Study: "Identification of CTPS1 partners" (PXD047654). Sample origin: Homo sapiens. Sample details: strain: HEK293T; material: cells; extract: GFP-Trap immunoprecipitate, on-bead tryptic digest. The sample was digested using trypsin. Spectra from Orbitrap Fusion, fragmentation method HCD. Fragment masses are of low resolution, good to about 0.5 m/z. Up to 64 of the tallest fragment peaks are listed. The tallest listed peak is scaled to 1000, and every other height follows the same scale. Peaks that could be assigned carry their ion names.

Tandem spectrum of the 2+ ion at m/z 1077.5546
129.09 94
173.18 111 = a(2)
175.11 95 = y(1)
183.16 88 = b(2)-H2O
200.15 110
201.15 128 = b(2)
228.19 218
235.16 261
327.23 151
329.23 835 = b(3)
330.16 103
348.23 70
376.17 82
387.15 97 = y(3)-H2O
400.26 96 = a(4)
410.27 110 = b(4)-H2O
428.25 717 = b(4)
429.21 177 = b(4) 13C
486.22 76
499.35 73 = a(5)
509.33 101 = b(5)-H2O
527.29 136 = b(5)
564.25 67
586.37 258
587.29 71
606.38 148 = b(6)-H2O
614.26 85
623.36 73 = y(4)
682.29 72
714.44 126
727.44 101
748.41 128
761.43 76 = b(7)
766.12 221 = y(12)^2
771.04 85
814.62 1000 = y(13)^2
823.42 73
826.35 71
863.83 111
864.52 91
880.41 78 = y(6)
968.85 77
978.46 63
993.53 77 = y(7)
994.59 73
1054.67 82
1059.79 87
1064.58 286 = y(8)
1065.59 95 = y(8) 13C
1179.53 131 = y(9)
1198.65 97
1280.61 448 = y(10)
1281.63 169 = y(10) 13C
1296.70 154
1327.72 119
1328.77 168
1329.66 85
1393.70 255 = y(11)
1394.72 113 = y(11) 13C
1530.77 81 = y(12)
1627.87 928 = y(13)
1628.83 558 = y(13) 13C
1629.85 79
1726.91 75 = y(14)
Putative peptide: TVQVVPHITDAIQEW[+31.9898]VMR - about even; or TVQVVPHITDAIQEWVM[+31.9898]R - less likely
From protein: CTP synthase 1 (CTPS1, P17812)
Position in protein: 110-127
Protein's organism: Homo sapiens
Precursor neutral mass: 2153.095 Da